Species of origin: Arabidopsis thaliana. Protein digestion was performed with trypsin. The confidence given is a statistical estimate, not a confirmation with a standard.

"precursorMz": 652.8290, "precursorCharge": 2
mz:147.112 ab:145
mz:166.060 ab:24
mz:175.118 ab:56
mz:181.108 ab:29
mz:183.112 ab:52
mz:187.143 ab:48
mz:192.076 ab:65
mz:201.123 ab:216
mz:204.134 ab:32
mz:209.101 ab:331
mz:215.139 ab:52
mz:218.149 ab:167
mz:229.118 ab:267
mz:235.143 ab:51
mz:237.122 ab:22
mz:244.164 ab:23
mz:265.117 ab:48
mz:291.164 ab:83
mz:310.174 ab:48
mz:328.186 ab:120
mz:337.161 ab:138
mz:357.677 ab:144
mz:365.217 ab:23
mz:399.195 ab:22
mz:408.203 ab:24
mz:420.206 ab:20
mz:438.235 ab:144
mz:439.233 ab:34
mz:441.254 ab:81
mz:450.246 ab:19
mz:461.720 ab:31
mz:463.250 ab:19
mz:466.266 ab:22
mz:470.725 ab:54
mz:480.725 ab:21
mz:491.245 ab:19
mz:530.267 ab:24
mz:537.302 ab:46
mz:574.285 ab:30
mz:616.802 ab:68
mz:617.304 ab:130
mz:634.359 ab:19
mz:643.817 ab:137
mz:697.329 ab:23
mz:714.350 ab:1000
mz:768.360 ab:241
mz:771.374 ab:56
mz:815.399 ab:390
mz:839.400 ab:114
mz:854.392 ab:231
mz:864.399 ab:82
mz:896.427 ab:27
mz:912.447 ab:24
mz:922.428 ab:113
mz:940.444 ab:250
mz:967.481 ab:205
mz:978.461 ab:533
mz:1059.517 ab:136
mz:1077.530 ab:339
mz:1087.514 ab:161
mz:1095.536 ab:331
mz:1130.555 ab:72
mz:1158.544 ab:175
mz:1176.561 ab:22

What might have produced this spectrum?
1. GNLRPDDATFAK, fairly confident, 90%

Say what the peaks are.
147.112 (y(1)); 218.149 (y(2)); 365.217 (y(3)); 466.266 (y(4)); 537.302 (y(5)); 864.399 (y(8)); 441.254 (b(4)); 768.360 (b(7)); 839.400 (b(8)); 420.206 (b(8) 2+); 940.444 (b(9)); 470.725 (b(9) 2+); 1087.514 (b(10)); 1158.544 (b(11)); 201.123 (y(2)-NH3); 922.428 (b(9)-H2O); 461.720 (b(9)-H2O 2+); 912.447 (a(9)); 1059.517 (a(10)); 1130.555 (a(11))

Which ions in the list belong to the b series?
b4, b7, b8, b9, b10 and b11.